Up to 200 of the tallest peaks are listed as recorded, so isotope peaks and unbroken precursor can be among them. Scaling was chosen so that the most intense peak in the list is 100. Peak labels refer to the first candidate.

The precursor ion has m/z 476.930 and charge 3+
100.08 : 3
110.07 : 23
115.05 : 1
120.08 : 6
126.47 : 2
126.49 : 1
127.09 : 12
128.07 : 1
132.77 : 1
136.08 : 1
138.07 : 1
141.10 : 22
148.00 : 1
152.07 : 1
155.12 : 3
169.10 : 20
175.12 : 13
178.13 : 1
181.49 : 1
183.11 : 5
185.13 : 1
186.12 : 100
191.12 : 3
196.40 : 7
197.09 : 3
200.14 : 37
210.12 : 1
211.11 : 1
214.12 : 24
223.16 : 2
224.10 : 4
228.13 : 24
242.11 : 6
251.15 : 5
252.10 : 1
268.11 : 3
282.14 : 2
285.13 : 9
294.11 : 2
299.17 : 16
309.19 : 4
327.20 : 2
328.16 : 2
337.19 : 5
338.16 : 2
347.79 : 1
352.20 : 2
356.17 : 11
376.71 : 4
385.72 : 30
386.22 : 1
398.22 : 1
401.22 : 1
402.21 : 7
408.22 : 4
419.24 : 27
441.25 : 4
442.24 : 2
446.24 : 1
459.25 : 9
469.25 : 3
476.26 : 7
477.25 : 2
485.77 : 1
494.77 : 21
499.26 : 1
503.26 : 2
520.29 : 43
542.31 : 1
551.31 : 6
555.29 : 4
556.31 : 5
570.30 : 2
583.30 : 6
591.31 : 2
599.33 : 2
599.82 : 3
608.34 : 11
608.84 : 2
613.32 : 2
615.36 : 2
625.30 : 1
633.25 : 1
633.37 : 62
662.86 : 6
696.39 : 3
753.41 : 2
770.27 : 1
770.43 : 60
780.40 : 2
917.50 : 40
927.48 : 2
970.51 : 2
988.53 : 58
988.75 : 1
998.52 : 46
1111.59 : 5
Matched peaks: 175.12 is y1 +R, 419.24 is y3 +PF, 210.12 is y3++, 520.29 is y4 +T, 633.37 is y5 +L, 770.43 is y6 +H, 385.72 is y6++, 917.50 is y7 +F, 459.25 is y7++, 988.53 is y8 +A, 494.77 is y8++, 551.31 is y9++ +I, 608.34 is y10++ +N, 214.12 is b2 +NV, 328.16 is b3 +N, 402.21 is y3-NH3, 503.26 is y4-NH3, 615.36 is y5-H2O, 753.41 is y6-NH3, 376.71 is y6-H2O++, 485.77 is y8-H2O++, 542.31 is y9-H2O++, 599.33 is y10-H2O++, 599.82 is y10-NH3++, 197.09 is b2-NH3, 446.24 is b8-H2O++, 186.12 is a2, 185.13 is internal IA, 200.14 is internal NI-CO, 223.16 is internal HL-CO, 228.13 is internal NI, 251.15 is internal HL, 285.13 is internal FH, 299.17 is internal NIA, 327.20 is internal VNI, 352.20 is internal HLT, 356.17 is internal AFH, 398.22 is internal FHL, 469.25 is internal IAFH, 499.26 is internal FHLT, 110.07 is H immonium, 120.08 is F immonium, 386.22 is y6++ 13C, 608.84 is y10++ 13C
Best match: NVNIAFHLTPFR (confidence 99%)
Theoretical neutral mass: 1427.7674 Da
Matched intensity: 75%
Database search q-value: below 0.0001
Precursor neutral mass: 1427.768 Da
Residues whose order the peaks leave open: N1-V2, P10-F11

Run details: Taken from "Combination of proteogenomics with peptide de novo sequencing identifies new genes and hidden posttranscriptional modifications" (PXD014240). The analysed material came from Sordaria macrospora. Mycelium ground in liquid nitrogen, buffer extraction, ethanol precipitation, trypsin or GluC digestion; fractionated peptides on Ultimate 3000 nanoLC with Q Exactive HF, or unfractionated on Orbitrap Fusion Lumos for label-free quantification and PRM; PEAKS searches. Recorded for this sample: strain: R19027 (wild type); genotype: wild type; genome: PRJNA391581; material: mycelium; time: 7 days; medium: BMM liquid medium; method: trypsin digestion, pH 8. The protease here was trypsin.